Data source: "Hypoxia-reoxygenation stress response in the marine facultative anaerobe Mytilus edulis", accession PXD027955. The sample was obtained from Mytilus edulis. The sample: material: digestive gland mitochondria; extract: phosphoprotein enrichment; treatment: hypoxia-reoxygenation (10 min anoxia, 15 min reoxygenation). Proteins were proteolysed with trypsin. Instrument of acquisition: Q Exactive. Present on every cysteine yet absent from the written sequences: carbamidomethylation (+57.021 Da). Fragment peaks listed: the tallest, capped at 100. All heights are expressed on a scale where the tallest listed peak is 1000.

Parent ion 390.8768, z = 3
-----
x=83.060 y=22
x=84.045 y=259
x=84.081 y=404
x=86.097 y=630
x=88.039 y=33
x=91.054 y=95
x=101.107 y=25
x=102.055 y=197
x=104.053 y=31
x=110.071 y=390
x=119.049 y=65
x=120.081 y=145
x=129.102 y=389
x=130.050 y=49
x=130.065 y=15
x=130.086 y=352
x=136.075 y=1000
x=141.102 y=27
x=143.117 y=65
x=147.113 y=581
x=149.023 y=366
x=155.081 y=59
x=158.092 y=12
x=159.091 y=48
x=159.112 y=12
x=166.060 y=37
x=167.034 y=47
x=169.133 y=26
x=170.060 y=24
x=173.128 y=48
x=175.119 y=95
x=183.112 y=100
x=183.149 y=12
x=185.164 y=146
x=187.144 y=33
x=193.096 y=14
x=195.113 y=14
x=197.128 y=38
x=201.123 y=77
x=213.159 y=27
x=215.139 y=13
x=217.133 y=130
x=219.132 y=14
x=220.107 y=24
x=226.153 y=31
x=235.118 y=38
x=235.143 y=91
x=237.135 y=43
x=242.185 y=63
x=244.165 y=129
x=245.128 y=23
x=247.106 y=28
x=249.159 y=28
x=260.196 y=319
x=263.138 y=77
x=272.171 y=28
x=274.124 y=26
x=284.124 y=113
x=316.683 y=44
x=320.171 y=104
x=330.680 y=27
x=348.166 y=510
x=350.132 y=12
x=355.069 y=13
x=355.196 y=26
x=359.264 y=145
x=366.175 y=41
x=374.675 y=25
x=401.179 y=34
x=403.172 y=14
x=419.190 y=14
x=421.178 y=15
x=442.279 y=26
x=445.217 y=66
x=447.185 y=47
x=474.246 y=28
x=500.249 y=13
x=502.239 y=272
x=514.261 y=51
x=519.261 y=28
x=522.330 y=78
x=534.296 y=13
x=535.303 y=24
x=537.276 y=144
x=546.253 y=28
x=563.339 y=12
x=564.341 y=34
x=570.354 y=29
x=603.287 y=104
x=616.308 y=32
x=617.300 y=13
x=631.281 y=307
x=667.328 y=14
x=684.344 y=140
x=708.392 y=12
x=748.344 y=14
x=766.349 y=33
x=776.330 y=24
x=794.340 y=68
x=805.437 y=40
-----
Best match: EVHPGEYVIK
Posterior probability: 0.99
Monoisotopic mass: 1169.6081 Da; Intensity explained: 69%; Cleavages seen: 6 of 9; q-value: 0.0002; Organism: Mytilus edulis; Residues whose order the peaks leave open: E1-H3, G5-E6
Explained peaks: E-H2O immonium (84.045), K-NH3 immonium (84.081), L/I immonium (86.097), K immonium (101.107), a1 (102.055), H immonium (110.071), y1-H2O (129.102), y1-NH3 (130.086), Y immonium (136.075), y1 (147.113), int PG (155.081), int VI-CO (185.164), a2 (201.123), int VI (213.159), int HP (235.118), int YV-CO (235.143), int VH (237.135), y2-H2O (242.185), y2 (260.196), int YV (263.138), int PGE (284.124), b3-H2O (348.166), int GEY (350.132), y3 (359.264), b3 (366.175), b4-H2O (445.217), int PGEY (447.185), b5-H2O (502.239), y4 (522.330), int PGEYV (546.253), b6-H2O (631.281), y6 (708.392), b7-H2O (794.340), y7 (805.437)